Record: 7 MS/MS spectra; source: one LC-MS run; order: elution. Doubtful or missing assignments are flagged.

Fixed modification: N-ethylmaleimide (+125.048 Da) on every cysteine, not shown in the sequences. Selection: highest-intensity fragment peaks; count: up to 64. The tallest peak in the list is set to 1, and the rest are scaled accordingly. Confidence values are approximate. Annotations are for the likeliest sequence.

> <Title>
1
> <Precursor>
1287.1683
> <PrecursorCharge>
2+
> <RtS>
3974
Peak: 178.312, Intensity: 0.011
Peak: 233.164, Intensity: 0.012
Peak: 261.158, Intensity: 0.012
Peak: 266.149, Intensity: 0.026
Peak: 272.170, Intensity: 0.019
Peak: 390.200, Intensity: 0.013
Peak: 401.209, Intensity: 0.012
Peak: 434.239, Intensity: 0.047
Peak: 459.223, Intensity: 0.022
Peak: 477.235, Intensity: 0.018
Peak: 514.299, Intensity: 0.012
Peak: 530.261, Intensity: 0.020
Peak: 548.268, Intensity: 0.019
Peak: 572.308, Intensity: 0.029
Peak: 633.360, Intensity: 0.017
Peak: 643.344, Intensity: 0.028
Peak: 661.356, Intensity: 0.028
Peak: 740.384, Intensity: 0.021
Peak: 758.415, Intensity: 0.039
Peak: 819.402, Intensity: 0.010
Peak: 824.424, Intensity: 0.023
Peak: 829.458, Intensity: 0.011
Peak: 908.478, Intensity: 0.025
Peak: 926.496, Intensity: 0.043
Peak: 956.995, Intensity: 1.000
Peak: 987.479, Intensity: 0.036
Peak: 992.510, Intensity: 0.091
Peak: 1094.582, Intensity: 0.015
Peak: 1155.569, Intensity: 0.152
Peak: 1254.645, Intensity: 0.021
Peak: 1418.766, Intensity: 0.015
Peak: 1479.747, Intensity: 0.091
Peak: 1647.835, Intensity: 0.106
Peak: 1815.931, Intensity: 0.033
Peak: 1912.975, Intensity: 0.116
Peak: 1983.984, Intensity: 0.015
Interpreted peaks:
- 272.170: y2 +PR
- 819.402: y9
- 987.479: y11 +PA
- 1155.569: y13 +PA
- 1254.645: y14 +V
- 1479.747: y17 +PGA
- 740.384: y17^2
- 1647.835: y19 +PA
- 824.424: y19^2
- 1815.931: y21 +PA
- 908.478: y21^2
- 1912.975: y22 +P
- 956.995: y22^2
- 992.510: y23^2 +A
- 261.158: b2 +FI
- 390.200: b3 +E
- 477.235: b4 +S
- 661.356: b6 +IA
- 758.415: b7 +P
- 926.496: b9 +PA
- 1094.582: b11 +PA
- 1418.766: b15
- 459.223: b4-H2O
- 572.308: b5-H2O
- 643.344: b6-H2O
- 233.164: a2
- 633.360: a6
- 266.149: internal APP
- 434.239: internal PPAPA
Ranking:
1. FIESIAPPAPAPGAVPAPAGSSSSAAPR, good
Explained intensity: 95%
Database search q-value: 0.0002
From protein: 3-methyl-2-oxobutanoate hydroxymethyltransferase (FGENESH: predicted gene_1.69, A0A0K3C5U5)
Measured neutral mass: 2572.322 Da
Order not shown by the fragments: F1-I2, P8-A9, P10-A11, P12-A14, P16-A17, P18-A19, G20-A26, P27-R28

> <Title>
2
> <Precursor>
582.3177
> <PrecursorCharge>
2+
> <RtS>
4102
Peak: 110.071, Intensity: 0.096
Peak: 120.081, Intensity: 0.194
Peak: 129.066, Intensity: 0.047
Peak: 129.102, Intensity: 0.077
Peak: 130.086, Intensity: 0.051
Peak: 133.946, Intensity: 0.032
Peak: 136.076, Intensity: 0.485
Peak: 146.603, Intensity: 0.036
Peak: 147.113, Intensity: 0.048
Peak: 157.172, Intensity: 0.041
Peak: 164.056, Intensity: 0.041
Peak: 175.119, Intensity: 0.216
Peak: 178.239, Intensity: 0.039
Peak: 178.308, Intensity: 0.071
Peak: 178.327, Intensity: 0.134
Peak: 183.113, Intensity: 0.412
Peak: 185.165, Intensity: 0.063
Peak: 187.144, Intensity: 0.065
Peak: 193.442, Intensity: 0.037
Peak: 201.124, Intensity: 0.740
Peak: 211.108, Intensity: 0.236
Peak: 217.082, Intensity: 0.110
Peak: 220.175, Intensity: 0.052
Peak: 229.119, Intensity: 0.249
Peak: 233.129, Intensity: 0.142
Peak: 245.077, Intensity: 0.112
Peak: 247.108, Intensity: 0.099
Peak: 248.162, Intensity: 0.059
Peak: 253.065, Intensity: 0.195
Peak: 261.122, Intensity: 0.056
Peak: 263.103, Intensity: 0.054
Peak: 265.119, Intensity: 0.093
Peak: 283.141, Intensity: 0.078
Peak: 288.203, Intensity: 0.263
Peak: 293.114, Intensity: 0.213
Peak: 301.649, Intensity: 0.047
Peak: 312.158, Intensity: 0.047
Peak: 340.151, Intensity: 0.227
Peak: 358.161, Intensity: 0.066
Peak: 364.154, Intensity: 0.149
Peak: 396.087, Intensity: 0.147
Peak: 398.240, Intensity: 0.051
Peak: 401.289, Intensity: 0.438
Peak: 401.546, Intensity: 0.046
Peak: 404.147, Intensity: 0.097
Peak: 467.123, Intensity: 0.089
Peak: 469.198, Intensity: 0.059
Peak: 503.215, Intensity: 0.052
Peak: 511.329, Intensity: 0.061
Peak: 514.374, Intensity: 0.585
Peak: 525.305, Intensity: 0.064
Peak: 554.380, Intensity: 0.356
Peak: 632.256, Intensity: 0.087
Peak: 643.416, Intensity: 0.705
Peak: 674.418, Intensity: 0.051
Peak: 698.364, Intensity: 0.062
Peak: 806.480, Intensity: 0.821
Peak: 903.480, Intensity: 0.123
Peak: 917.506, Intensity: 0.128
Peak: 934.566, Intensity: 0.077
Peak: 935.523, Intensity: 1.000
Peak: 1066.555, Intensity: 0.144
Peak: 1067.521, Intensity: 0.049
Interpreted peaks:
- 175.119: y1 +R
- 288.203: y2 +L
- 401.289: y3 +L
- 514.374: y4 +L
- 643.416: y5 +E
- 806.480: y6 +Y
- 935.523: y7 +E
- 229.119: b2 +EV
- 358.161: b3 +E
- 917.506: y7-H2O
- 211.108: b2-H2O
- 340.151: b3-H2O
- 503.215: b4-H2O
- 632.256: b5-H2O
- 201.124: a2
- 265.119: internal EY-CO
- 293.114: internal EY
- 136.076: imm. Y
Ranking:
1. EVEYELLLR, firm
Explained intensity: 61%
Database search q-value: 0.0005
Measured neutral mass: 1162.621 Da
Order not shown by the fragments: E1-V2

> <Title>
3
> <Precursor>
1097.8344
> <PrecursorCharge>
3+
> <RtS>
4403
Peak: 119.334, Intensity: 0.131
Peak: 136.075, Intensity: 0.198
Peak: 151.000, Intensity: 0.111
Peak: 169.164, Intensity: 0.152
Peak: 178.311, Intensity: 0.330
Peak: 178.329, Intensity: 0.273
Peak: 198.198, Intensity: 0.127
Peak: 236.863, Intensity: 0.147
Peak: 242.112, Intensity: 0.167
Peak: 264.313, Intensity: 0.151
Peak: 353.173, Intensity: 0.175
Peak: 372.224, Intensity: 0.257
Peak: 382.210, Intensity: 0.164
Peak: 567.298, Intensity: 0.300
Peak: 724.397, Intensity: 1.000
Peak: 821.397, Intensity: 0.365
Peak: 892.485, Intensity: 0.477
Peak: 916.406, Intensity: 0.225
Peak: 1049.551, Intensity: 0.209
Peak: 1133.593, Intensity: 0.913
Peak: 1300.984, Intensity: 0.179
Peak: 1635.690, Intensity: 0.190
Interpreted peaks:
- 372.224: y3 +PQK
- 724.397: y7
- 892.485: y9 +PA
- 1133.593: y12 +PGS
- 567.298: y12^2
- 916.406: b8
- 242.112: internal PGS
- 136.075: imm. Y
Ranking:
1. WSDSPITEADLAAYDYSSDAPGSPAPPGTPQK, tentative
Measured neutral mass: 3290.481 Da

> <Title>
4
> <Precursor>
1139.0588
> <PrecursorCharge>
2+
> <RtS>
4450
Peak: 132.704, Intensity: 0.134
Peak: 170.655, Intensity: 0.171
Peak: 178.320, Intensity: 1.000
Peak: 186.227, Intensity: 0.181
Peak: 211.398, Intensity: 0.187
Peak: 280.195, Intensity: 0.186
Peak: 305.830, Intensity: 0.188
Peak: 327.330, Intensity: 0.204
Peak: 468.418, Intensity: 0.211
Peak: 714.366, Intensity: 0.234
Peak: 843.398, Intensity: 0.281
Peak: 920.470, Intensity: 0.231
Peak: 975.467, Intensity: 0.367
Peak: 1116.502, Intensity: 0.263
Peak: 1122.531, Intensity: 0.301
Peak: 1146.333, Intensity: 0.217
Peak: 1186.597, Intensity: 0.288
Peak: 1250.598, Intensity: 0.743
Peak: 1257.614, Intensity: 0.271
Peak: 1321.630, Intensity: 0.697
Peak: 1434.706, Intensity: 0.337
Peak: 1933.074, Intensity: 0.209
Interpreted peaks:
- 975.467: y10
- 1122.531: y11 +F
- 1250.598: y13 +GA
- 1321.630: y14 +A
- 1434.706: y15 +I
- 714.366: b7
- 843.398: b8 +E
- 1186.597: y13-CH4SO
Ranking:
1. ILAEATDEIAGAFGANGSPVAM(ox)R, good
Explained intensity: 47%
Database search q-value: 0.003
From protein: linoleate 8R-lipoxygenase (FGENESH: predicted gene_11.116, A0A0K3CJB8)
Measured neutral mass: 2276.103 Da
Order not shown by the fragments: I1-D7, G11-A12, G14-R23

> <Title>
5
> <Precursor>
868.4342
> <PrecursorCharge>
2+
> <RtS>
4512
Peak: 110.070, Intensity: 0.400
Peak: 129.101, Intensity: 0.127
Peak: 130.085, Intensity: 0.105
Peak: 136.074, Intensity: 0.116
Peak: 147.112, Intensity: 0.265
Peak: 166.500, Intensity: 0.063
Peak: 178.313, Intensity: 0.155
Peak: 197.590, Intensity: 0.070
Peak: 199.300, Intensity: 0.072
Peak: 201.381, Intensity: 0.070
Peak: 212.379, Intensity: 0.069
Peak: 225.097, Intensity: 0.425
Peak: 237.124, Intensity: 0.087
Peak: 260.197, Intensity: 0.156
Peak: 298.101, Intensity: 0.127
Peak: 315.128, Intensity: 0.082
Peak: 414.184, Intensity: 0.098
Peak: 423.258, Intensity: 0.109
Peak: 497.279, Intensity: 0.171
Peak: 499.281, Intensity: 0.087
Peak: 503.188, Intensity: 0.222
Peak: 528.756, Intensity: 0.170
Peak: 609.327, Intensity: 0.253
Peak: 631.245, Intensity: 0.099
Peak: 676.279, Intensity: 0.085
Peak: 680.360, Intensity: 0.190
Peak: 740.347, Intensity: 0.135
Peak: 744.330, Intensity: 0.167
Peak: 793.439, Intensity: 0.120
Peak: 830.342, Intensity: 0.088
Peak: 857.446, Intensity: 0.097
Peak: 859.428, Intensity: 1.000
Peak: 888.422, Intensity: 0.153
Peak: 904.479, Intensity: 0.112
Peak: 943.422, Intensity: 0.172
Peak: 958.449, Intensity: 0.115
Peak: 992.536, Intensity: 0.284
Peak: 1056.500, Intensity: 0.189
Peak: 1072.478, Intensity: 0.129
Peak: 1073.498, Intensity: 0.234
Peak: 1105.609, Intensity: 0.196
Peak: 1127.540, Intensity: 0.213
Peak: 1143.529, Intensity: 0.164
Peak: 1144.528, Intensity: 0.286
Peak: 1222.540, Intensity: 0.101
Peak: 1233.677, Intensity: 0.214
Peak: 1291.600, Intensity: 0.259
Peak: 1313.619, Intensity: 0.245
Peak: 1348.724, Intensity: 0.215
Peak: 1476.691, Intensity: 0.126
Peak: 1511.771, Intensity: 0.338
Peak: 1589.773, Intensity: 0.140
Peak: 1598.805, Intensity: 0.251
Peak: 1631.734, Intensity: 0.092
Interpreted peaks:
- 147.112: y1 +K
- 260.197: y2 +L
- 423.258: y3 +Y
- 609.327: y5 +GE
- 680.360: y6 +A
- 793.439: y7 +L
- 992.536: y9 +AQ
- 1105.609: y10 +L
- 1233.677: y11 +Q
- 1348.724: y12 +D
- 1511.771: y13 +Y
- 1598.805: y14 +S
- 225.097: b2 +HS
- 503.188: b4 +YD
- 631.245: b5 +Q
- 744.330: b6 +L
- 943.422: b8 +AQ
- 1056.500: b9 +L
- 528.756: b9^2
- 1127.540: b10 +A
- 1313.619: b12 +GE
- 1476.691: b13 +Y
- 1589.773: b14 +L
- 129.101: y1-H2O
- 130.085: y1-NH3
- 904.479: y8-NH3
- 859.428: precursor-H2O^2
- 110.070: imm. H
- 136.074: imm. Y
Ranking:
1. HSYDQLAQLAGEYLK, firm
Explained intensity: 68%
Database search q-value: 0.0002
Measured neutral mass: 1734.854 Da
Order not shown by the fragments: A7-Q8, G11-E12

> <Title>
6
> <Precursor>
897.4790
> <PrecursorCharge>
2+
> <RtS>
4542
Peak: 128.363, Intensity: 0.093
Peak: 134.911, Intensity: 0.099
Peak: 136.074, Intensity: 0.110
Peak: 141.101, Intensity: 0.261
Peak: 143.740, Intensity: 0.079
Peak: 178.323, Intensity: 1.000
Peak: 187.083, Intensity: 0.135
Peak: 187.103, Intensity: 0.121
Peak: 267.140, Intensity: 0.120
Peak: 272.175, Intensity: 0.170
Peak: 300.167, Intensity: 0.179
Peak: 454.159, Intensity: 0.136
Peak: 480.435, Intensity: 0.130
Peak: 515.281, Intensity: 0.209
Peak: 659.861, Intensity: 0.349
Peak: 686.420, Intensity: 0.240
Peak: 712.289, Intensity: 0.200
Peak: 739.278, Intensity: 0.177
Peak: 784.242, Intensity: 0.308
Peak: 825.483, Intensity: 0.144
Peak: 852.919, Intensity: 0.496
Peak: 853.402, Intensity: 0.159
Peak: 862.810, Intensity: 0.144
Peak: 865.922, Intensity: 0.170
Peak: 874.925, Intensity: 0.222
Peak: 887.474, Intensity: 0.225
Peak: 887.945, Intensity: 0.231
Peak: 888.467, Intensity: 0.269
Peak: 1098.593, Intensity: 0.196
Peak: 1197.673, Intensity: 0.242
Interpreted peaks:
- 686.420: y6
- 1098.593: y9 +FQH
- 1197.673: y10 +V
- 888.467: precursor-H2O^2
Ranking:
1. DGPDLVVFQHPSTLLR, tentative
Measured neutral mass: 1792.943 Da

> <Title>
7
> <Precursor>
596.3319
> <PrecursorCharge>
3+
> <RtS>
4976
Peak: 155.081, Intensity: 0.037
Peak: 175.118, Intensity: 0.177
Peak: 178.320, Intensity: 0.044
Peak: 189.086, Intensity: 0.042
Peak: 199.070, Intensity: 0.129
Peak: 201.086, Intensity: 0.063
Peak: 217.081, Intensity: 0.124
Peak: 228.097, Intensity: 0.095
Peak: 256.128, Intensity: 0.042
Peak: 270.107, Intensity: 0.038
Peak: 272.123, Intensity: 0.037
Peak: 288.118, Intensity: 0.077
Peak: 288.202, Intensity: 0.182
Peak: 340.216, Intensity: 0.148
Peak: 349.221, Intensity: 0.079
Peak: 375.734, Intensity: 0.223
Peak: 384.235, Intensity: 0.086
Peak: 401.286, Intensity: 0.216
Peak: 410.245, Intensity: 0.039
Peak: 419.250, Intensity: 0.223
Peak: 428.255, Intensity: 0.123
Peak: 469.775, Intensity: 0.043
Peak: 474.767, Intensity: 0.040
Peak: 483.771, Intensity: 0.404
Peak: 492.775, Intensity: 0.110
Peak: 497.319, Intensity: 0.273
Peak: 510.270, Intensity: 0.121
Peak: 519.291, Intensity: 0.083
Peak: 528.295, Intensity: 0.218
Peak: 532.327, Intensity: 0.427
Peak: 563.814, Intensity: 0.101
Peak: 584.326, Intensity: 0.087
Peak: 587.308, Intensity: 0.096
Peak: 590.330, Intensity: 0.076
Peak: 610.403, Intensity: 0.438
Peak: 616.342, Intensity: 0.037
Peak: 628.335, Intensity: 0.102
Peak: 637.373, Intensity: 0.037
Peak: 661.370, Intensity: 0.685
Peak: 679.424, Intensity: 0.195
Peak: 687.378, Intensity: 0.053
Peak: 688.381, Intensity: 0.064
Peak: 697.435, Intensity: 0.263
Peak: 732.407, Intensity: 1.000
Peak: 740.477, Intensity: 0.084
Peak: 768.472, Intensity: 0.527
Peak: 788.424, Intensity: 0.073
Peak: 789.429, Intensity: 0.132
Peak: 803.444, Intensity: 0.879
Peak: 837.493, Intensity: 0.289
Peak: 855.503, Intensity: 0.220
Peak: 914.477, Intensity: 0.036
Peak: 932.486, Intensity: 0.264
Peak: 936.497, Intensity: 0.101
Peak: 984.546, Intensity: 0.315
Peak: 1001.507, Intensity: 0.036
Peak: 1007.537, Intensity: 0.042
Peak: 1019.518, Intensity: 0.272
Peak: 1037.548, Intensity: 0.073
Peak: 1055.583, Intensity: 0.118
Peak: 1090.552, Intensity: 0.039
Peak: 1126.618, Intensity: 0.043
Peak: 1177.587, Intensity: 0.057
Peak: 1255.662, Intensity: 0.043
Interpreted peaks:
- 175.118: y1 +R
- 288.202: y2 +L
- 401.286: y3 +I
- 532.327: y4 +M
- 661.370: y5 +E
- 732.407: y6 +A
- 803.444: y7 +A
- 932.486: y8 +E
- 1019.518: y9 +S
- 1090.552: y10 +A
- 1177.587: y11 +S
- 384.235: b3 +RQV
- 497.319: b4 +I
- 610.403: b5 +L
- 697.435: b6 +S
- 349.221: b6^2
- 768.472: b7 +A
- 855.503: b8 +S
- 428.255: b8^2
- 984.546: b9 +E
- 492.775: b9^2
- 1055.583: b10 +A
- 528.295: b10^2
- 1126.618: b11 +A
- 563.814: b11^2
- 1255.662: b12 +E
- 628.335: b12^2
- 914.477: y8-H2O
- 1001.507: y9-H2O
- 679.424: b6-H2O
- 340.216: b6-H2O^2
- 375.734: b7-H2O^2
- 837.493: b8-H2O
- 419.250: b8-H2O^2
- 483.771: b9-H2O^2
- 519.291: b10-H2O^2
- 740.477: a7
- 590.330: precursor-H2O^3
- 189.086: internal SE-CO
- 199.070: internal SE-H2O
- 201.086: internal EA
- 217.081: internal SE
- 270.107: internal ASE-H2O
- 272.123: internal EAA
- 288.118: internal ASE
Ranking:
1. RQVILSASEAAEMILR, firm
Explained intensity: 88%
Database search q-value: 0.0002
Measured neutral mass: 1785.974 Da
Order not shown by the fragments: R1-V3
Likely also present: GPTFTADAVVGR (2+), giving b2 155.081, b3 256.128, y6 616.342, y7 687.378, y8 788.424

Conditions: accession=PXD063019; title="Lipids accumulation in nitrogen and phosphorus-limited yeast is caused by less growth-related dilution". The study's record names Yarrowia lipolytica and Rhodotorula toruloides. Conditions of this sample: strain: IFO0880; material: cells; method: label-free data-dependent acquisition, Orbitrap Fusion Lumos. The proteins were cleaved with trypsin. Fragmented by HCD.